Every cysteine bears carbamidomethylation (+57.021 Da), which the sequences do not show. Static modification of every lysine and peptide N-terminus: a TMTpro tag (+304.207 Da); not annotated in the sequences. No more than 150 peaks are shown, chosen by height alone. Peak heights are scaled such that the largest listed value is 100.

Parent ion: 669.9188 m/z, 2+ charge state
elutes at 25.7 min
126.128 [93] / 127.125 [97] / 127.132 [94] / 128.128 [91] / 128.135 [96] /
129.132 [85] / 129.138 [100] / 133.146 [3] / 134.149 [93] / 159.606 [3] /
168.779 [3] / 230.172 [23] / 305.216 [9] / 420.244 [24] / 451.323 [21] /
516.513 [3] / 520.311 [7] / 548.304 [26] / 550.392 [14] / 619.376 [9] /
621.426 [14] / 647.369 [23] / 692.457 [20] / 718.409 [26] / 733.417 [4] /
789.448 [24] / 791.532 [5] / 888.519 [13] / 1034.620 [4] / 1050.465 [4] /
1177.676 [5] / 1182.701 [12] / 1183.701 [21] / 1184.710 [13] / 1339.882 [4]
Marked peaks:
| m/z | ion |
|---|---|
| 126.128 | reporter |
| 127.125 | reporter |
| 127.132 | reporter |
| 128.128 | reporter |
| 128.135 | reporter |
| 129.132 | reporter |
| 129.138 | reporter |
| 133.146 | reporter |
| 134.149 | reporter |
| 305.216 | cleaved tag |
| 420.244 | b(1) |
| 451.323 | y(1) |
| 520.311 | a(2) |
| 548.304 | b(2) |
| 550.392 | y(2) |
| 619.376 | a(3) |
| 621.426 | y(3) |
| 647.369 | b(3) |
| 718.409 | b(4) |
| 789.448 | b(5) |
| 791.532 | y(5) |
| 888.519 | b(6) |
Leading candidate: DQVAAVK
Confidence in the match: firm
Monoisotopic mass: 1337.8164 Da; Backbone bonds with an ion: 6 of 6; Residues the ladder does not order: none

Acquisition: Species: Mus musculus. Sample conditions: material: medial prefrontal cortex. The protease here was trypsin. The experiment used Orbitrap Fusion Lumos as its mass spectrometer.